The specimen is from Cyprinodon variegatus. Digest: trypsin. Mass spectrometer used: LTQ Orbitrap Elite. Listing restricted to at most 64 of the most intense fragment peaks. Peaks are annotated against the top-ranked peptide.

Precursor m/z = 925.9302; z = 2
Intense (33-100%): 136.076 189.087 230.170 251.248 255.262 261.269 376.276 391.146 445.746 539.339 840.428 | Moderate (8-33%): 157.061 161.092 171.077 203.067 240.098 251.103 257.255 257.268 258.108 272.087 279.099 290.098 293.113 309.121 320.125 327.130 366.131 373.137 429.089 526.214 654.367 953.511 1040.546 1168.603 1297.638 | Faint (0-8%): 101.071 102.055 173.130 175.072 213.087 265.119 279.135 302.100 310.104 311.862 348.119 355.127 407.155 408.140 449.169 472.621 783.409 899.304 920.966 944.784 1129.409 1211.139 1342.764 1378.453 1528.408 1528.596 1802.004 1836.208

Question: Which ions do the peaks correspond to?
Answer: y1 = 376.276, y2 = 539.339, y3 = 654.367, y4 = 783.409, y5 = 840.428, y6 = 953.511, y7 = 1040.546, y8 = 1168.603, y9 = 1297.638, b2 = 189.087, b4 = 391.146, b2-H2O = 171.077, b3-H2O = 258.108, b4-H2O = 373.137, a2 = 161.092, internal SS-H2O = 157.061, internal SS = 175.072, internal SD = 203.067, internal DY-CO = 251.103, internal YE-CO = 265.119, internal SSD-H2O = 272.087, internal DY = 279.099, internal SSD = 290.098, internal YE = 293.113, internal GED = 302.100, internal SDY-H2O = 348.119, internal SDY = 366.131, internal DYE = 408.140, imm Q = 101.071, imm E = 102.055, imm Y = 136.076, intact tag = 230.170

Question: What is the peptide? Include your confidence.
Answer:
1) TSSDYEQSLGEDYK(tmt) | very high

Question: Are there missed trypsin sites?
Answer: No.

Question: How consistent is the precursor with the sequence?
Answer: +2.0 ppm, based on a calculated m/z of 925.9283.

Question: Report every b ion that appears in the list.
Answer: b2 and b4.

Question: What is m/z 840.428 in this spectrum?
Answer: m/z 840.428 is y5: the last 5 residues (GEDYK), charge 1+.